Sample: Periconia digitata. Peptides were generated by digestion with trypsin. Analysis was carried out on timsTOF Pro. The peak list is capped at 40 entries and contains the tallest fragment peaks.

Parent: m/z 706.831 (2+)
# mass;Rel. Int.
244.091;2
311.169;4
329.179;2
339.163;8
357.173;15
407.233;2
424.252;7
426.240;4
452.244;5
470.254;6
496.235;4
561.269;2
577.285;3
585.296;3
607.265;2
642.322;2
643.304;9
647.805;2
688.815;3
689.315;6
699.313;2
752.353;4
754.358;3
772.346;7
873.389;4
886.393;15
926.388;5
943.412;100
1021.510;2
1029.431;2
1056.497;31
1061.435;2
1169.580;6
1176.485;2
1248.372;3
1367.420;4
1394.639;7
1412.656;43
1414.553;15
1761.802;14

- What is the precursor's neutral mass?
  Computed: 1411.647 Da. Method: (m/z − 1.00728) × 2.

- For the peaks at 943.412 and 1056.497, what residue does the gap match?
  The match is leucine or isoleucine (L/I): gap 113.085, residue mass 113.084.

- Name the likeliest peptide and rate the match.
  ENLLGNEFEGYK
Assignment confidence: 0.99

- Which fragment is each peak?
  244.091: b2, 329.179: a3, 339.163: b3-H2O, 357.173: b3, 452.244: b4-H2O, 470.254: b4, 496.235: y4, 585.296: y10++, 642.322: y11++, 643.304: y5, 752.353: b7-H2O, 772.346: y6, 886.393: y7, 926.388: y8-NH3, 943.412: y8, 1029.431: b9-NH3, 1056.497: y9, 1169.580: y10, 1412.656: precursor